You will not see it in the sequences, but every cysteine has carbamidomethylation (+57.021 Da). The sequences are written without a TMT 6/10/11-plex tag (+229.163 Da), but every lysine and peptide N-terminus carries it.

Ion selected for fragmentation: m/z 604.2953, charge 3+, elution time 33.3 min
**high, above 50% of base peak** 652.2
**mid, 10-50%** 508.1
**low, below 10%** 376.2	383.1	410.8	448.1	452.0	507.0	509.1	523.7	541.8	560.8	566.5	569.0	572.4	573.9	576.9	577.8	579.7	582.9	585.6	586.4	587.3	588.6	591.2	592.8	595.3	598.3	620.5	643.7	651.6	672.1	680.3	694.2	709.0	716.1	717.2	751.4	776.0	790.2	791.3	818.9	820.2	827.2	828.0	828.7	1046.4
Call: YDSR[+14.0157]PGGYGYGYGR 0.90
Modifications: methylation on R4; Monoisotopic mass: 1809.8637 Da; Backbone bonds with an ion: 5 of 13; Protein's organism: Mus musculus; Observed mass: 1809.864 Da
Peak assignments:
652.2  y12^2+
508.1  b2
709.0  b11^2+
595.3  b3
509.1  b2 M+1
1046.4  y10
818.9  b13^2+
383.1  b4^2+
523.7  y10^2+

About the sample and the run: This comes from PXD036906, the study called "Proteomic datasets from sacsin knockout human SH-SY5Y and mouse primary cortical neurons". Taxon: Mus musculus. Lysates acetone precipitated, reduced, alkylated, trypsin digested, TMT labelled and mixed, high pH reversed-phase fractionated into 24 concatenated fractions; nanoLC C18 on Orbitrap Fusion Lumos in SPS-MS3 mode. The digestion used trypsin. The spectra were recorded with CID fragmentation. Fragment m/z values are accurate only to about 0.5.